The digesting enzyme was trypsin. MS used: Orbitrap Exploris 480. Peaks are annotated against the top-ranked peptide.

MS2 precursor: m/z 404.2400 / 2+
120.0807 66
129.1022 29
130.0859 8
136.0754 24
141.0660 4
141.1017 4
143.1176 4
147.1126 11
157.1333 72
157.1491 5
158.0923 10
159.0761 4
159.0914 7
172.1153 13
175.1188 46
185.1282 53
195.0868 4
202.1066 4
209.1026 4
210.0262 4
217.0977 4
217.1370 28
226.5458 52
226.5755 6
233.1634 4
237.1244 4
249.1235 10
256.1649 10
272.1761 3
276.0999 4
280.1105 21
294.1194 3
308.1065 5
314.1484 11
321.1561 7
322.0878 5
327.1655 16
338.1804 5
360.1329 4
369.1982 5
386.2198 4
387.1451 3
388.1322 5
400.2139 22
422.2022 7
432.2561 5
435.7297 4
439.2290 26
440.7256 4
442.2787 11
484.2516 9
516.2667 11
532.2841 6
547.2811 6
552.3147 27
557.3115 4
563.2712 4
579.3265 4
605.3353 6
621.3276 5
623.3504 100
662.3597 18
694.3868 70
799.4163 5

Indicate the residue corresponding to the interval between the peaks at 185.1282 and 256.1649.
Here the gap is 71.0367, a match for alanine (A) with its residue mass of 71.0371.

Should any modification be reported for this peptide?
No modifications to list.

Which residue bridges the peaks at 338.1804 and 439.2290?
They sit 101.0486 apart, and that matches threonine (T) (residue mass 101.0477).

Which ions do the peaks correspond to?
175.1188 = y_1 | 338.1804 = y_2 | 439.2290 = y_3 | 552.3147 = y_4 | 623.3504 = y_5 | 694.3868 = y_6 | 185.1282 = b_2 | 256.1649 = b_3 | 158.0923 = y_1-NH3 | 321.1561 = y_2-NH3 | 422.2022 = y_3-NH3 | 605.3353 = y_5-H2O | 157.1333 = a_2 | 136.0754 = Y immonium

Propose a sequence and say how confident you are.
LAALTYR (prob. 0.99)

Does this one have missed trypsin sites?
No site was missed.

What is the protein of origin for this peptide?
Tetratricopeptide repeat protein (Ferpe_0241, H9UA47), residues 284 to 290.

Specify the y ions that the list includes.
y1, y2, y3, y4, y5 and y6.